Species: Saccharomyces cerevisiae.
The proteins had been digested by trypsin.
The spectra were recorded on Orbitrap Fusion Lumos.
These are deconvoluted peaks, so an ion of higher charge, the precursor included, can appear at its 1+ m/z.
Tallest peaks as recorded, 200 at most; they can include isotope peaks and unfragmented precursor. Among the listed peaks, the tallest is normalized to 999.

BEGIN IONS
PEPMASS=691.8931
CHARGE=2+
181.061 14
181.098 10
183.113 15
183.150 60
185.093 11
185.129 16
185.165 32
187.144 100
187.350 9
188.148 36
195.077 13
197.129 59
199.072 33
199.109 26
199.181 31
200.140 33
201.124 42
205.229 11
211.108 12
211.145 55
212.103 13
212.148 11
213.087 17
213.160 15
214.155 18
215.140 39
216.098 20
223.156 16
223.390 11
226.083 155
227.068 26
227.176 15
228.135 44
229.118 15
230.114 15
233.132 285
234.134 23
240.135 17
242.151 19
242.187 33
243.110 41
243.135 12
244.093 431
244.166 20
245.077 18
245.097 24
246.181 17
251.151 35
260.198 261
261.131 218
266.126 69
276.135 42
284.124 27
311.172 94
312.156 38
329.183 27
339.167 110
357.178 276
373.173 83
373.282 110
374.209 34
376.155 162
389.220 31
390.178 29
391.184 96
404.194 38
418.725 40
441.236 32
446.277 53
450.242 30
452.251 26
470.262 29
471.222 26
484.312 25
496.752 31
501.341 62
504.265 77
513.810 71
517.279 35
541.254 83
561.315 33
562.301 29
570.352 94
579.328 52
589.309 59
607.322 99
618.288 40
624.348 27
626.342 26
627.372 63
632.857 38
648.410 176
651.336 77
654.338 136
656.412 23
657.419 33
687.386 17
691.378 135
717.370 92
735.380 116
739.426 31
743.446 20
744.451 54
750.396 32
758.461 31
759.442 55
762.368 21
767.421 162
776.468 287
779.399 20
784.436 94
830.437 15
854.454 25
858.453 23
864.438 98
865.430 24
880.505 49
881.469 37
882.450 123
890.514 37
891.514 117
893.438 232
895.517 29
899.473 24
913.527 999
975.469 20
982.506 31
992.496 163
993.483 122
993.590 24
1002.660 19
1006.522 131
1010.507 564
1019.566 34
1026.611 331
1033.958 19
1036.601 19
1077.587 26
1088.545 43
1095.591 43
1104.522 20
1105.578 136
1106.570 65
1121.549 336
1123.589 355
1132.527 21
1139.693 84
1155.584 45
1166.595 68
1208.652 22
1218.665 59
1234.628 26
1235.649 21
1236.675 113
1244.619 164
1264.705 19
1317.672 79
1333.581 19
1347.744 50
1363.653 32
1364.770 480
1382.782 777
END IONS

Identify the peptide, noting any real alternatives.
ENLLHQFQILK (confident)

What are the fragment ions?
y7: 913.527
precursor: 1382.782
b8: 1010.507
b2: 244.093
b9: 1123.589
y8: 1026.611
y6: 776.468
b3: 357.178
y2: 260.198
y5: 648.410
b8-18: 992.496
b2-18: 226.083
b9-18: 1105.578
b7: 882.450
b8-17: 993.483
b6: 735.380
b10: 1236.675
b3-18: 339.167
y3: 373.282
b5: 607.322
b7-18: 864.438
y9^2+: 570.352
b6-18: 717.370
y9: 1139.693
HQFQ internal: 541.254
y8^2+: 513.810
HQ internal: 266.126
y10^2+: 627.372
y4: 501.341
b5-18: 589.309
b10-18: 1218.665
y6-17: 759.442
a5: 579.328
NL internal: 228.135
a9: 1095.591
QF internal: 276.135
QFQ internal: 404.194
LH internal: 251.151
QFQI internal: 517.279
NL-28 internal: 200.140
y2-18: 242.187
b8-18^2+: 496.752
a8: 982.506
FQI internal: 389.220
LL-28 internal: 199.181
b4: 470.262
b9^2+: 562.301
a3: 329.183
b2-17: 227.068
b4-18: 452.251
y4-17: 484.312
a7: 854.454
b7-17: 865.430
b2 M+1: 245.097
a2: 216.098
QI internal: 242.151
QI-28 internal: 214.155
LH-28 internal: 223.156
LL internal: 227.176

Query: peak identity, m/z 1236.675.
The signal at m/z 1236.675 is annotated b10: the first 10 residues (ENLLHQFQIL), charge 1+.